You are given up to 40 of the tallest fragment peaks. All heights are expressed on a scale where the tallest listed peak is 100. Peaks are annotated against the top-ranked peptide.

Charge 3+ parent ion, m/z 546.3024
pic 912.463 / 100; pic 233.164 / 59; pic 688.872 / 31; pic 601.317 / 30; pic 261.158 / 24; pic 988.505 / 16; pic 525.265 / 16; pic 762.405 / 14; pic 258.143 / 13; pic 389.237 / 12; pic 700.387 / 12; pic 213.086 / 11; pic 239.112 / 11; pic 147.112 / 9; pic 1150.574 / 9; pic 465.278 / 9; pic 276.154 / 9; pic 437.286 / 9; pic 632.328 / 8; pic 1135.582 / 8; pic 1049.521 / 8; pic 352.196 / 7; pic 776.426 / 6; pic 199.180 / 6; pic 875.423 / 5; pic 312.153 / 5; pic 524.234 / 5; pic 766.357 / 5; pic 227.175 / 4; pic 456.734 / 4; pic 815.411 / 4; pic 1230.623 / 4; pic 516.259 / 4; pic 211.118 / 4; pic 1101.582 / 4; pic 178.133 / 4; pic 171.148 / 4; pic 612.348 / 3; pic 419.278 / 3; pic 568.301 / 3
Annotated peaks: 147.112 y1 +K, 276.154 y2 +E, 389.237 y3 +I, 601.317 y5 +PD, 700.387 y6 +V, 815.411 y7 +D, 912.463 y8 +P, 456.734 y8++, 1049.521 y9 +H, 525.265 y9++, 1150.574 y10 +T, 632.328 y11++ +L, 688.872 y12++ +L, 762.405 y13++ +F, 261.158 b2 +LF, 258.143 y2-H2O, 516.259 y9-H2O++, 233.164 a2, 199.180 internal-LL-CO, 211.118 internal-TH-CO, 213.086 internal-PD, 227.175 internal-LL, 239.112 internal-TH, 312.153 internal-PDV, 352.196 internal-LTH, 465.278 internal-LLTH, 524.234 internal-PDVPD
Top candidate: LFLLTHPDVPDIEK, probability 99%
Theoretical neutral mass: 1635.8872 Da | Share of listed intensity explained: 85% | Bond coverage: 12 of 13 | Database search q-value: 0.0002 | Protein match: 26S proteasome non-ATPase regulatory subunit 6 homolog (RPN7, Q93Y35) | Taxon: Arabidopsis thaliana | Precursor neutral mass: 1635.885 Da | Residues the ladder does not order: P10-D11

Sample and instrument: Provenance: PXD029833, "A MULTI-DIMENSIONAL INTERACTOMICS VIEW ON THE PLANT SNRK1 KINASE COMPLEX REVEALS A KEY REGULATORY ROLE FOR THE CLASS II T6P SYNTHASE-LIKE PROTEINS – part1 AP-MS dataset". Material from Arabidopsis thaliana was analysed. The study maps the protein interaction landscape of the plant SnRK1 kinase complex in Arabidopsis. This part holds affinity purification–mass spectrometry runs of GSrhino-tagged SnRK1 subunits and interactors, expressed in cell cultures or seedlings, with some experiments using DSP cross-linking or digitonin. Digestion was done with trypsin.